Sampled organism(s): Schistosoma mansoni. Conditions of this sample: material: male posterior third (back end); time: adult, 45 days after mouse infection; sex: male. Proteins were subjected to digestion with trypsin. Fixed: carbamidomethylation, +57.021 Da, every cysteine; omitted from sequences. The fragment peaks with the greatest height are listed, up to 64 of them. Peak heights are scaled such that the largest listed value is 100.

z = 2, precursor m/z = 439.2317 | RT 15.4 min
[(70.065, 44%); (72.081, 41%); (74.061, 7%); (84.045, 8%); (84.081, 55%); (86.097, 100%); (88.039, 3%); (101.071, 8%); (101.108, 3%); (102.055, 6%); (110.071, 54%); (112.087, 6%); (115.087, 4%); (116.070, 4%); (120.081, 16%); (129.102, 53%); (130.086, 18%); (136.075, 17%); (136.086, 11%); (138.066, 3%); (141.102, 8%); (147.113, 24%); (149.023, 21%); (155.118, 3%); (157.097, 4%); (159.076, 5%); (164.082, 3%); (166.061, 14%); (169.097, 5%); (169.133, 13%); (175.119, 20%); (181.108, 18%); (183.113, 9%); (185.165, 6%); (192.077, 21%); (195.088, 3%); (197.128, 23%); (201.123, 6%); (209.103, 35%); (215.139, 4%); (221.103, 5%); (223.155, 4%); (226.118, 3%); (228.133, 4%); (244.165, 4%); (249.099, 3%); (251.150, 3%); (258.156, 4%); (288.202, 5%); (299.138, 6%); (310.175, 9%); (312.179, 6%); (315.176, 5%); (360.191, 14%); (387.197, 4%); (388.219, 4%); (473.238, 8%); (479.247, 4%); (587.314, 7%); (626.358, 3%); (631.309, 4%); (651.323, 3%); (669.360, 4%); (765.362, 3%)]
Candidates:
1. AHPVYYK (75%)
Annotation: 70.065: imm P, 72.081: imm V, 84.081: imm K-NH3, 101.108: imm K, 110.071: imm H, 129.102: y1-H2O, 130.086: y1-NH3, 136.075: imm Y, 147.113: y1, 181.108: a2, 209.103: b2, 310.175: y2, 360.191: PVY internal, 473.238: y3, 669.360: y5